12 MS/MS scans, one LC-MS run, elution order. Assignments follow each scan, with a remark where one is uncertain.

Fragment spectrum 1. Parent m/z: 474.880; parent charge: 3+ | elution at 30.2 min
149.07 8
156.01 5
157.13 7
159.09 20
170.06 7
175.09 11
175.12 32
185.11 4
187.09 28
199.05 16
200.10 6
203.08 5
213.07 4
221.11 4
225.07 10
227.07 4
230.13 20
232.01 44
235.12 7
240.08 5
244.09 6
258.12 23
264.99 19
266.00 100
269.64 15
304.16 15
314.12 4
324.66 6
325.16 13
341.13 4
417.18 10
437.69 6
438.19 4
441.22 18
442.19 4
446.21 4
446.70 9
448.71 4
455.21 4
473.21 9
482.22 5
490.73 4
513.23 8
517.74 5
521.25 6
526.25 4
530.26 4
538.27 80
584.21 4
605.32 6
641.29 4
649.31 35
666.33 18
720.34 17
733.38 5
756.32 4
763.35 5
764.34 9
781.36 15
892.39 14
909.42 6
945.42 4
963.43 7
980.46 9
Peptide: not identified
Observed mass: 1421.618 Da

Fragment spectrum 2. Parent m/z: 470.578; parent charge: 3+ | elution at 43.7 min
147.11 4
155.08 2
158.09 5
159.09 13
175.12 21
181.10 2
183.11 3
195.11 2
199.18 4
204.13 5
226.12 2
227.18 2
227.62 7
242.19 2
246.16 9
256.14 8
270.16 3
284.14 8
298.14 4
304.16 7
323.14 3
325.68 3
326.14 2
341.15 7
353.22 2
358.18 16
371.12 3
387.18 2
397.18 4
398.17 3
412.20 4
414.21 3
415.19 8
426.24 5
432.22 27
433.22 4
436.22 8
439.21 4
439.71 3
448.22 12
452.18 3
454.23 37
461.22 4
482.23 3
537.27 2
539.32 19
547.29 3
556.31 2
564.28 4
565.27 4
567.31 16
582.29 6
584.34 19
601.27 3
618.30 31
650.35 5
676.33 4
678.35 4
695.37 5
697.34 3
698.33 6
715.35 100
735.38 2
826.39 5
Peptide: LKN(-nh3)DIQPWQER (0.75) / something else (0.25)
Observed mass: 1408.712 Da
Identified fragments:
147.11 4 ?
155.08 2 ?
158.09 5 y1-NH3
159.09 13 immonium W
175.12 21 y1
181.10 2 ?
183.11 3 ?
195.11 2 ?
199.18 4 ?
204.13 5 ?
226.12 2 internal-KN(-nh3)
227.18 2 ?
227.62 7 b4++
242.19 2 b2
246.16 9 ?
256.14 8 internal-PW-CO
270.16 3 ?
284.14 8 internal-PW
298.14 4 ?
304.16 7 y2
323.14 3 ?
325.68 3 ?
326.14 2 internal-N(-nh3)DI
341.15 7 internal-KN(-nh3)D
353.22 2 ?
358.18 16 y5++
371.12 3 ?
387.18 2 ?
397.18 4 ?
398.17 3 ?
412.20 4 internal-QPW
414.21 3 y3-H2O
415.19 8 y3-NH3
426.24 5 a4
432.22 27 y3
433.22 4 ?
436.22 8 b4-H2O
439.21 4 ?
439.71 3 ?
448.22 12 ?
452.18 3 ?
454.23 37 b4
461.22 4 ?
482.23 3 ?
537.27 2 ?
539.32 19 a5
547.29 3 ?
556.31 2 ?
564.28 4 ?
565.27 4 ?
567.31 16 b5
582.29 6 ?
584.34 19 ?
601.27 3 y4-NH3
618.30 31 y4
650.35 5 ?
676.33 4 ?
678.35 4 b6-NH3
695.37 5 b6
697.34 3 y5-H2O
698.33 6 y5-NH3
715.35 100 y5
735.38 2 ?
826.39 5 y6-NH3

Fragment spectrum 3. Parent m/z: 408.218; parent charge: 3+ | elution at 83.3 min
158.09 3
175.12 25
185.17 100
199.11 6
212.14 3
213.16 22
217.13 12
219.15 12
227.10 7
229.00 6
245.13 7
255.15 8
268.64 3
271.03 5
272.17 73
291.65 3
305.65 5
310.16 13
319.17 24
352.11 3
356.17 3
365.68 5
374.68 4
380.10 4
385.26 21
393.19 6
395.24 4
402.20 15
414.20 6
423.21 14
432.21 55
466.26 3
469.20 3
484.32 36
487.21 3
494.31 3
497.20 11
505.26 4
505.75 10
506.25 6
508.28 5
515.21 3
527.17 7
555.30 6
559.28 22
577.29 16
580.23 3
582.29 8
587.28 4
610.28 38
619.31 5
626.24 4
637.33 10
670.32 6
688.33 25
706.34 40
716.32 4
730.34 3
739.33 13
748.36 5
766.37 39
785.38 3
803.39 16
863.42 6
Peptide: LVFPEEVLPR with an aluminium ion in place of three protons (+23.958 Da); the site is not settled (0.90)
Source protein: Photosystem II D2 protein (psbD, P06007)
Observed mass: 1221.632 Da
Identified fragments:
158.09 3 y1-NH3
175.12 25 y1
185.17 100 a2
199.11 6 internal-PE-CO
212.14 3 ?
213.16 22 b2
217.13 12 internal-FP-CO
219.15 12 ?
227.10 7 internal-PE
229.00 6 ?
245.13 7 internal-FP
255.15 8 y2-NH3
268.64 3 ?
271.03 5 ?
272.17 73 y2
291.65 3 ?
305.65 5 ?
310.16 13 y5-H2O++
319.17 24 y5++
352.11 3 ?
356.17 3 ?
365.68 5 ?
374.68 4 y6-H2O++
380.10 4 internal-PEE(al)
385.26 21 y3
393.19 6 ?
395.24 4 ?
402.20 15 ?
414.20 6 ?
423.21 14 y7-H2O++
432.21 55 y7++
466.26 3 ?
469.20 3 ?
484.32 36 y4
487.21 3 ?
494.31 3 ?
497.20 11 ?
505.26 4 ?
505.75 10 ?
506.25 6 ?
508.28 5 ?
515.21 3 ?
527.17 7 internal-FPEE(al)
555.30 6 ?
559.28 22 ?
577.29 16 ?
580.23 3 ?
582.29 8 ?
587.28 4 ?
610.28 38 ?
619.31 5 y5-H2O
626.24 4 ?
637.33 10 y5
670.32 6 ?
688.33 25 ?
706.34 40 ?
716.32 4 ?
730.34 3 ?
739.33 13 b6
748.36 5 y6-H2O
766.37 39 y6
785.38 3 ?
803.39 16 ?
863.42 6 y7

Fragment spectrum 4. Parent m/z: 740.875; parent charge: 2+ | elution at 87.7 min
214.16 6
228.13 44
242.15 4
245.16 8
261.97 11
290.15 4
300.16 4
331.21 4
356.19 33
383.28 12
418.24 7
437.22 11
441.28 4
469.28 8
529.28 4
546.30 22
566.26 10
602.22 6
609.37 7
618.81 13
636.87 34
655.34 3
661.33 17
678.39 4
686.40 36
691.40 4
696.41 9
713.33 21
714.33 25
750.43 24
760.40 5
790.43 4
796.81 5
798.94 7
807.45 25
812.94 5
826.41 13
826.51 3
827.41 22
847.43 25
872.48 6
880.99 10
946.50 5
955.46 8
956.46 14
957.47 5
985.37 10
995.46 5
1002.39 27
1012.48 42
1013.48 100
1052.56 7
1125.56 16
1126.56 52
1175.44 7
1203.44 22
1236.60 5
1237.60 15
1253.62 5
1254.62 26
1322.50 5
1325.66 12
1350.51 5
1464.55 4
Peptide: K(fo)AQLGEIFEFDR (0.50) / (fo)-KAQLGEIFEFDR (0.30) / something else (0.20)
Localization is not certain.
Source protein: Photosystem II CP47 reaction center protein (psbB, P37255)
Observed mass: 1479.735 Da
Identified fragments (first sequence):
214.16 6 ?
228.13 44 b2
242.15 4 ?
245.16 8 ?
261.97 11 ?
290.15 4 y2
300.16 4 internal-LGE
331.21 4 ?
356.19 33 b3
383.28 12 ?
418.24 7 ?
437.22 11 y3
441.28 4 a4
469.28 8 b4
529.28 4 ?
546.30 22 ?
566.26 10 y4
602.22 6 ?
609.37 7 ?
618.81 13 ?
636.87 34 ?
655.34 3 b6
661.33 17 ?
678.39 4 ?
686.40 36 ?
691.40 4 ?
696.41 9 ?
713.33 21 y5
714.33 25 ?
750.43 24 ?
760.40 5 ?
790.43 4 ?
796.81 5 ?
798.94 7 ?
807.45 25 ?
812.94 5 ?
826.41 13 y6
826.51 3 ?
827.41 22 ?
847.43 25 ?
872.48 6 ?
880.99 10 ?
946.50 5 ?
955.46 8 y7
956.46 14 ?
957.47 5 ?
985.37 10 ?
995.46 5 ?
1002.39 27 ?
1012.48 42 y8
1013.48 100 ?
1052.56 7 ?
1125.56 16 y9
1126.56 52 ?
1175.44 7 ?
1203.44 22 ?
1236.60 5 ?
1237.60 15 ?
1253.62 5 y10
1254.62 26 ?
1322.50 5 ?
1325.66 12 ?
1350.51 5 ?
1464.55 4 ?

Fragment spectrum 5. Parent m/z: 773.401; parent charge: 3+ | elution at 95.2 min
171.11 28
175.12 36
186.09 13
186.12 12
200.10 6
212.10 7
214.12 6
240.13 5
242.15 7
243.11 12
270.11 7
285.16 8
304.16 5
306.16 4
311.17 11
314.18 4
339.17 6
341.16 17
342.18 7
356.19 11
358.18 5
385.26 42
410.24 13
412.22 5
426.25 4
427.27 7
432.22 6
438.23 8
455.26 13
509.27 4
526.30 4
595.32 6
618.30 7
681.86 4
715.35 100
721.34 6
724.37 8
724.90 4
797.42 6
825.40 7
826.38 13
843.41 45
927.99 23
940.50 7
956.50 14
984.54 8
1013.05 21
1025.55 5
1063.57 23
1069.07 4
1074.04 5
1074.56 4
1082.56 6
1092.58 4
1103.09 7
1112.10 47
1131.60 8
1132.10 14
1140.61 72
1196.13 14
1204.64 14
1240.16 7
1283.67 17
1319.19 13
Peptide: GPNGLDLN(-nh3)KLKNDIQPWQER (0.35) / GPNGLDLNKLKN(-nh3)DIQPWQER (0.35) / something else (0.30)
Localization is not certain.
Observed mass: 2317.181 Da
Identified fragments (first sequence):
171.11 28 ?
175.12 36 y1
186.09 13 ?
186.12 12 ?
200.10 6 ?
212.10 7 ?
214.12 6 ?
240.13 5 ?
242.15 7 ?
243.11 12 ?
270.11 7 ?
285.16 8 internal-NGL
304.16 5 y2
306.16 4 ?
311.17 11 ?
314.18 4 ?
339.17 6 ?
341.16 17 ?
342.18 7 ?
356.19 11 ?
358.18 5 y5++
385.26 42 ?
410.24 13 ?
412.22 5 ?
426.25 4 ?
427.27 7 ?
432.22 6 y3
438.23 8 ?
455.26 13 ?
509.27 4 ?
526.30 4 ?
595.32 6 ?
618.30 7 y4
681.86 4 b13++
715.35 100 y5
721.34 6 ?
724.37 8 ?
724.90 4 ?
797.42 6 ?
825.40 7 y6-H2O
826.38 13 y6-NH3
843.41 45 y6
927.99 23 ?
940.50 7 y15++
956.50 14 y7
984.54 8 ?
1013.05 21 ?
1025.55 5 y17++
1063.57 23 ?
1069.07 4 ?
1074.04 5 y18-NH3++
1074.56 4 ?
1082.56 6 y18++
1092.58 4 ?
1103.09 7 ?
1112.10 47 ?
1131.60 8 ?
1132.10 14 ?
1140.61 72 ?
1196.13 14 ?
1204.64 14 ?
1240.16 7 ?
1283.67 17 ?
1319.19 13 ?

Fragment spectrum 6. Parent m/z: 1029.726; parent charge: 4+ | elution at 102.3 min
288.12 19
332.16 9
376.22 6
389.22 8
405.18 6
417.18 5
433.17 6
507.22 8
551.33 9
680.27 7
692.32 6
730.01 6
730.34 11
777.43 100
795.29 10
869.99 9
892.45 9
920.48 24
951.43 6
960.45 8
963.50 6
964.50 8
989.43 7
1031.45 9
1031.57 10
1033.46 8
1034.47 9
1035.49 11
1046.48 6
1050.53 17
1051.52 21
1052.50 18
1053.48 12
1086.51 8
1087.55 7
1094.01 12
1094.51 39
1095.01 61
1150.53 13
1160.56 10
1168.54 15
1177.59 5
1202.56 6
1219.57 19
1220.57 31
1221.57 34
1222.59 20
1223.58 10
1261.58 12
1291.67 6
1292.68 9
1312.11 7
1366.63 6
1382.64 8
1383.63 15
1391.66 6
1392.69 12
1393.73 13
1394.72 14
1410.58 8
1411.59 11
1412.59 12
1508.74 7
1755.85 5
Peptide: FLGPFSEGDTPAYLTGEFPGDYGW(kyn)DTAGLSADPETFKR (0.35) / something else (0.65)
Observed mass: 4114.875 Da
Identified fragments:
288.12 19 internal-TGE
332.16 9 internal-PFS
376.22 6 ?
389.22 8 y6++
405.18 6 ?
417.18 5 internal-FPGD
433.17 6 internal-PGDY
507.22 8 ?
551.33 9 y4
680.27 7 internal-PGDYGW(kyn)
692.32 6 ?
730.01 6 ?
730.34 11 ?
777.43 100 y6
795.29 10 ?
869.99 9 ?
892.45 9 y7
920.48 24 ?
951.43 6 ?
960.45 8 ?
963.50 6 y8
964.50 8 ?
989.43 7 ?
1031.45 9 ?
1031.57 10 ?
1033.46 8 b10-H2O
1034.47 9 b10-H2O isotope
1035.49 11 ?
1046.48 6 ?
1050.53 17 y9
1051.52 21 y9 isotope
1052.50 18 ?
1053.48 12 ?
1086.51 8 ?
1087.55 7 ?
1094.01 12 y20++
1094.51 39 y30+++
1095.01 61 ?
1150.53 13 ?
1160.56 10 ?
1168.54 15 ?
1177.59 5 ?
1202.56 6 ?
1219.57 19 b12
1220.57 31 ?
1221.57 34 ?
1222.59 20 ?
1223.58 10 ?
1261.58 12 ?
1291.67 6 y12
1292.68 9 ?
1312.11 7 ?
1366.63 6 ?
1382.64 8 ?
1383.63 15 ?
1391.66 6 ?
1392.69 12 ?
1393.73 13 ?
1394.72 14 ?
1410.58 8 ?
1411.59 11 ?
1412.59 12 ?
1508.74 7 ?
1755.85 5 ?

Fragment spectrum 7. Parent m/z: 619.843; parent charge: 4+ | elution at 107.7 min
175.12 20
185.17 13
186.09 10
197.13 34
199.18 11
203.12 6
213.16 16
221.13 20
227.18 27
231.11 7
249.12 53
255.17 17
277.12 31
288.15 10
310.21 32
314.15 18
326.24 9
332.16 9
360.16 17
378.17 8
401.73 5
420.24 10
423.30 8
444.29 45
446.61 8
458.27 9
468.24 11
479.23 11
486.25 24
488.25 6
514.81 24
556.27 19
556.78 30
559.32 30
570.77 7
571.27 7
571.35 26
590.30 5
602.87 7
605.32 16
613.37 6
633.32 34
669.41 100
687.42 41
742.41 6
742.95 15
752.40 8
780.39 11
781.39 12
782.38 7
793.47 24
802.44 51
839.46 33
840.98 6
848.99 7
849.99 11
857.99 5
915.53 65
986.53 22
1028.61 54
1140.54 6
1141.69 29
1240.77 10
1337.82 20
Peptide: RMPTFFE(-h2o)TFPVLLLDKDGIVR (0.85) / something else (0.15)
Calculated monoisotopic mass: 2475.3348 Da
Matched intensity: 75%
Source protein: Photosystem II CP47 reaction center protein (psbB, P37255)
Observed mass: 2475.343 Da
Identified fragments:
175.12 20 y1
185.17 13 internal-VL-CO
186.09 10 ?
197.13 34 internal-PV
199.18 11 internal-LL-CO
203.12 6 ?
213.16 16 internal-VL
221.13 20 internal-TF-CO
227.18 27 internal-LL
231.11 7 internal-TF-H2O
249.12 53 internal-TF
255.17 17 ?
277.12 31 ?
288.15 10 b2
310.21 32 internal-PVL
314.15 18 ?
326.24 9 internal-VLL
332.16 9 ?
360.16 17 internal-FE(-h2o)T
378.17 8 ?
401.73 5 y7++
420.24 10 ?
423.30 8 internal-PVLL
444.29 45 y4
446.61 8 y12+++
458.27 9 y8++
468.24 11 b4-H2O
479.23 11 ?
486.25 24 b4
488.25 6 ?
514.81 24 y9++
556.27 19 ?
556.78 30 ?
559.32 30 y5
570.77 7 ?
571.27 7 ?
571.35 26 y10++
590.30 5 ?
602.87 7 ?
605.32 16 a5
613.37 6 ?
633.32 34 b5
669.41 100 y12++
687.42 41 y6
742.41 6 ?
742.95 15 y13++
752.40 8 a6
780.39 11 b6
781.39 12 ?
782.38 7 ?
793.47 24 y14++
802.44 51 y7
839.46 33 ?
840.98 6 ?
848.99 7 y15++
849.99 11 ?
857.99 5 ?
915.53 65 y8
986.53 22 ?
1028.61 54 y9
1140.54 6 ?
1141.69 29 y10
1240.77 10 y11
1337.82 20 y12

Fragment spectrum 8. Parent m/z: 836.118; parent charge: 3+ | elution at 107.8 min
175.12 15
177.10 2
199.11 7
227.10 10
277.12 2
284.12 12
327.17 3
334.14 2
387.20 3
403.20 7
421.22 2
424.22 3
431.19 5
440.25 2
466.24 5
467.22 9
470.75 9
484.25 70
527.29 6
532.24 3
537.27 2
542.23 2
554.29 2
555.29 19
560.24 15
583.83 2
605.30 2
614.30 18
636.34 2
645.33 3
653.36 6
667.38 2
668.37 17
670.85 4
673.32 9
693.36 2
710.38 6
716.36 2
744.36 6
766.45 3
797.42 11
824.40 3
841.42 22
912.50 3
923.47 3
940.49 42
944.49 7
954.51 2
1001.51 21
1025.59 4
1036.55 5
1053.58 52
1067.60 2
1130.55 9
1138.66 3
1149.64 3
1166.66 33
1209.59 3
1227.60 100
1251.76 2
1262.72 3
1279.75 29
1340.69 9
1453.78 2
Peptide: (+26)-KGDLNVGMVLILPEGFELAPPDR (0.80) / something else (0.20)
Observed mass: 2505.332 Da
Identified fragments:
175.12 15 y1
177.10 2 ?
199.11 7 internal-PE-CO
227.10 10 internal-PE
277.12 2 internal-FE
284.12 12 internal-PEG
327.17 3 b3
334.14 2 internal-EGF
387.20 3 y3
403.20 7 ?
421.22 2 b8++
424.22 3 ?
431.19 5 internal-PEGF
440.25 2 b4
466.24 5 y4-H2O
467.22 9 y4-NH3
470.75 9 b9++
484.25 70 y4
527.29 6 b10++
532.24 3 ?
537.27 2 b5-NH3
542.23 2 ?
554.29 2 b5
555.29 19 y5
560.24 15 internal-PEGFE
583.83 2 b11++
605.30 2 y11-H2O++
614.30 18 y11++
636.34 2 b6-NH3
645.33 3 ?
653.36 6 b6
667.38 2 ?
668.37 17 y6
670.85 4 y12++
673.32 9 internal-PEGFEL
693.36 2 b7-NH3
710.38 6 b7
716.36 2 ?
744.36 6 ?
766.45 3 ?
797.42 11 y7
824.40 3 b8-NH3
841.42 22 b8
912.50 3 a9
923.47 3 b9-NH3
940.49 42 b9
944.49 7 y8
954.51 2 ?
1001.51 21 y9
1025.59 4 a10
1036.55 5 b10-NH3
1053.58 52 b10
1067.60 2 ?
1130.55 9 y10
1138.66 3 a11
1149.64 3 b11-NH3
1166.66 33 b11
1209.59 3 y11-H2O
1227.60 100 y11
1251.76 2 a12
1262.72 3 b12-NH3
1279.75 29 b12
1340.69 9 y12
1453.78 2 y13

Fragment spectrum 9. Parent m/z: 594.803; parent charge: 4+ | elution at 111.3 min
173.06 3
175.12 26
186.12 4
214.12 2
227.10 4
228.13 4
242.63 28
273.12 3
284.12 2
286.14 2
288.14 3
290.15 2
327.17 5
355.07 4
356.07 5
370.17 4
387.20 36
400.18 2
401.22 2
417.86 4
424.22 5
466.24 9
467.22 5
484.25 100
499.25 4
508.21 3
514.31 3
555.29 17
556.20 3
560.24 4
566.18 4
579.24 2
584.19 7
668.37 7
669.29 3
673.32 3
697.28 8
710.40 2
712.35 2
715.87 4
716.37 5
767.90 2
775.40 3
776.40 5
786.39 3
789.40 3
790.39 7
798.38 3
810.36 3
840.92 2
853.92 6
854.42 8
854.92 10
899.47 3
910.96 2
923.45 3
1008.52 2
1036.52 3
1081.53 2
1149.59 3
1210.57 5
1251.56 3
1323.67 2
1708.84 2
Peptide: GDLNVGMVLILPEGFELAPPDR plus an aluminium ion in place of three protons (+23.958 Da), site not determined (0.90)
Source protein: Cytochrome f (petA, P23577)
Observed mass: 2375.183 Da
Identified fragments:
173.06 3 b2
175.12 26 y1
186.12 4 internal-NV-CO
214.12 2 internal-NV
227.10 4 ?
228.13 4 internal-LN
242.63 28 y4++
273.12 3 y2-NH3
284.12 2 ?
286.14 2 b3
288.14 3 internal-VGM
290.15 2 y2
327.17 5 ?
355.07 4 ?
356.07 5 ?
370.17 4 y3-NH3
387.20 36 y3
400.18 2 b4
401.22 2 internal-GMVL
417.86 4 ?
424.22 5 ?
466.24 9 y4-H2O
467.22 5 y4-NH3
484.25 100 y4
499.25 4 b5
508.21 3 ?
514.31 3 ?
555.29 17 y5
556.20 3 ?
560.24 4 ?
566.18 4 ?
579.24 2 ?
584.19 7 internal-PE(al)GFE
668.37 7 y6
669.29 3 ?
673.32 3 ?
697.28 8 internal-PE(al)GFEL
710.40 2 ?
712.35 2 ?
715.87 4 ?
716.37 5 ?
767.90 2 ?
775.40 3 ?
776.40 5 ?
786.39 3 b8
789.40 3 ?
790.39 7 ?
798.38 3 ?
810.36 3 ?
840.92 2 ?
853.92 6 ?
854.42 8 ?
854.92 10 ?
899.47 3 b9
910.96 2 y16++
923.45 3 ?
1008.52 2 ?
1036.52 3 ?
1081.53 2 ?
1149.59 3 ?
1210.57 5 ?
1251.56 3 y11
1323.67 2 ?
1708.84 2 ?

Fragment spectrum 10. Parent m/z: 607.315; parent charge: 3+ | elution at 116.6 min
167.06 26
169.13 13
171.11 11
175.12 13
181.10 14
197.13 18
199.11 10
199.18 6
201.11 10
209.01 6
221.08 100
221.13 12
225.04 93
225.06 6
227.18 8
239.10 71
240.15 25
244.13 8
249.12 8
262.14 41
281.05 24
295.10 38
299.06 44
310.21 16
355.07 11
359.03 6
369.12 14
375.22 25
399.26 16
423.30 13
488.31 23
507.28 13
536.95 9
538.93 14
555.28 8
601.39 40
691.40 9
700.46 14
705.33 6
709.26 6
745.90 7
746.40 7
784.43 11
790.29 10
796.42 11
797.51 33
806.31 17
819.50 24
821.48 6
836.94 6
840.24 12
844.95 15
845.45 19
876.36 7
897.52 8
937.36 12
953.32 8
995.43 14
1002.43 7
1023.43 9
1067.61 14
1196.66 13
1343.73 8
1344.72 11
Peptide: MPTFFETFPVLLLDK, carrying a sodium ion in place of a proton (+21.982 Da) at an undetermined site (0.90)
Source protein: Photosystem II CP47 reaction center protein (psbB, P37255)
Observed mass: 1818.923 Da
Identified fragments:
167.06 26 ?
169.13 13 ?
171.11 11 ?
175.12 13 ?
181.10 14 ?
197.13 18 ?
199.11 10 ?
199.18 6 ?
201.11 10 a2
209.01 6 ?
221.08 100 ?
221.13 12 ?
225.04 93 ?
225.06 6 ?
227.18 8 ?
239.10 71 ?
240.15 25 ?
244.13 8 y2-H2O
249.12 8 ?
262.14 41 y2
281.05 24 ?
295.10 38 ?
299.06 44 ?
310.21 16 internal-PVL
355.07 11 ?
359.03 6 ?
369.12 14 ?
375.22 25 y3
399.26 16 y7++
423.30 13 internal-PVLL
488.31 23 y4
507.28 13 ?
536.95 9 ?
538.93 14 ?
555.28 8 ?
601.39 40 y5
691.40 9 ?
700.46 14 y6
705.33 6 ?
709.26 6 ?
745.90 7 y12++
746.40 7 y12++ isotope
784.43 11 ?
790.29 10 ?
796.42 11 y13++
797.51 33 y7
806.31 17 ?
819.50 24 ?
821.48 6 ?
836.94 6 ?
840.24 12 ?
844.95 15 y14++
845.45 19 y14++ isotope
876.36 7 b7
897.52 8 ?
937.36 12 ?
953.32 8 ?
995.43 14 a8
1002.43 7 ?
1023.43 9 b8
1067.61 14 ?
1196.66 13 y10
1343.73 8 y11
1344.72 11 y11 isotope

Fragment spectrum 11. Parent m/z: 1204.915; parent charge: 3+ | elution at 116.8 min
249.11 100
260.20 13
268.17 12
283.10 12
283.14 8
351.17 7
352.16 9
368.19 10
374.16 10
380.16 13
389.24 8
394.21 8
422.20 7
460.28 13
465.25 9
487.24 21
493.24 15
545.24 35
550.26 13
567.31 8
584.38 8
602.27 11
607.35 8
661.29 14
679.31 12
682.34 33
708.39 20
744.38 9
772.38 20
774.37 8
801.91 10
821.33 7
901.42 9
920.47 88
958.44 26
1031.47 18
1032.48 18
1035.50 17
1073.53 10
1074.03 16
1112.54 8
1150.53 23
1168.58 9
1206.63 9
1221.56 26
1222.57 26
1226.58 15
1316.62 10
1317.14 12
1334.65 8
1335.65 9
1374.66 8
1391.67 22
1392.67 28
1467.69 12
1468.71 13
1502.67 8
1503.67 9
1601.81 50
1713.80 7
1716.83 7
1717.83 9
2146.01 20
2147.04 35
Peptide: VNGGPLGEGLDKLYPGGSFDPLGLADDPDTFAELK and a potassium ion in place of a proton (+37.956 Da), position not fixed by the fragments (0.40) / something else (0.60)
Observed mass: 3611.723 Da
Identified fragments:
249.11 100 ?
260.20 13 y2
268.17 12 internal-GPL
283.10 12 ?
283.14 8 ?
351.17 7 ?
352.16 9 ?
368.19 10 ?
374.16 10 ?
380.16 13 ?
389.24 8 y3
394.21 8 ?
422.20 7 ?
460.28 13 y4
465.25 9 ?
487.24 21 ?
493.24 15 ?
545.24 35 ?
550.26 13 ?
567.31 8 internal-PLGLAD
584.38 8 ?
602.27 11 ?
607.35 8 y5
661.29 14 internal-PDTFAE
679.31 12 ?
682.34 33 ?
708.39 20 y6
744.38 9 ?
772.38 20 ?
774.37 8 ?
801.91 10 ?
821.33 7 ?
901.42 9 ?
920.47 88 y8
958.44 26 ?
1031.47 18 ?
1032.48 18 ?
1035.50 17 y9
1073.53 10 ?
1074.03 16 ?
1112.54 8 ?
1150.53 23 y10
1168.58 9 ?
1206.63 9 ?
1221.56 26 y11
1222.57 26 y11 isotope
1226.58 15 ?
1316.62 10 ?
1317.14 12 ?
1334.65 8 y12
1335.65 9 y12 isotope
1374.66 8 y13-NH3
1391.67 22 y13
1392.67 28 y13 isotope
1467.69 12 ?
1468.71 13 ?
1502.67 8 ?
1503.67 9 ?
1601.81 50 y15
1713.80 7 ?
1716.83 7 y16
1717.83 9 y16 isotope
2146.01 20 ?
2147.04 35 ?

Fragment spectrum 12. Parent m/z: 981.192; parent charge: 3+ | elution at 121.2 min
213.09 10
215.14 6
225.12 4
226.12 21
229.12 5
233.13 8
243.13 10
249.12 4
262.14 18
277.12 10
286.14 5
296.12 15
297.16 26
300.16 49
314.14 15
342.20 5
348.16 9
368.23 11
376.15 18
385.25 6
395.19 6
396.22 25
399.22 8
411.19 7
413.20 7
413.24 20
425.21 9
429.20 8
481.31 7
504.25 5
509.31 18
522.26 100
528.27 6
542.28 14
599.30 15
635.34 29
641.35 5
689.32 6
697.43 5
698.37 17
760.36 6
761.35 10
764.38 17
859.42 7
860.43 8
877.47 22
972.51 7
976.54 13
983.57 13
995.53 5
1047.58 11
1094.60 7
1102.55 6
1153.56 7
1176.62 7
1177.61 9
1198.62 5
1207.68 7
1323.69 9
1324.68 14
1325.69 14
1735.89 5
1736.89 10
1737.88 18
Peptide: AVEIE(cam)VPQAVLPDTVFEAVIELPYDK (0.65) / something else (0.35)
Observed mass: 2940.554 Da
Identified fragments:
213.09 10 internal-PD
215.14 6 internal-EI-CO
225.12 4 internal-EI-H2O
226.12 21 internal-PQ
229.12 5 internal-VE
233.13 8 ?
243.13 10 internal-EI
249.12 4 internal-FE-CO
262.14 18 y2
277.12 10 internal-FE
286.14 5 internal-E(cam)V
296.12 15 internal-PDT-H2O
297.16 26 internal-PQA
300.16 49 b3
314.14 15 internal-PDT
342.20 5 internal-VEI
348.16 9 internal-FEA
368.23 11 ?
376.15 18 internal-PYD
385.25 6 a4
395.19 6 ?
396.22 25 internal-VPQA
399.22 8 internal-IE(cam)V
411.19 7 internal-EIE(cam)-H2O
413.20 7 internal-PDTV
413.24 20 b4
425.21 9 y3
429.20 8 internal-EIE(cam)
481.31 7 ?
504.25 5 y4-H2O
509.31 18 internal-PQAVL
522.26 100 y4
528.27 6 internal-VEIE(cam)
542.28 14 ?
599.30 15 b5
635.34 29 y5
641.35 5 ?
689.32 6 internal-PDTVFE
697.43 5 ?
698.37 17 b6
760.36 6 ?
761.35 10 ?
764.38 17 y6
859.42 7 ?
860.43 8 ?
877.47 22 y7
972.51 7 ?
976.54 13 y8
983.57 13 ?
995.53 5 ?
1047.58 11 y9
1094.60 7 ?
1102.55 6 ?
1153.56 7 ?
1176.62 7 y10
1177.61 9 y10 isotope
1198.62 5 ?
1207.68 7 ?
1323.69 9 y11
1324.68 14 y11 isotope
1325.69 14 y11 2nd isotope
1735.89 5 y15
1736.89 10 y15 isotope
1737.88 18 y15 2nd isotope

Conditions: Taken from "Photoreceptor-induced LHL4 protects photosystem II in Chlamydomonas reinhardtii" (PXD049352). The sample is from Chlamydomonas reinhardtii. Mildly lysed cells crosslinked with DMTMM, thylakoids purified and separated by BN-PAGE; LHL4 bands excised, re-crosslinked, in-gel digested; 180 min LC gradient, Orbitrap Exploris 480, stepped HCD, charge 3-8. Enzymatic digestion was performed using trypsin. Run on Orbitrap Exploris 480.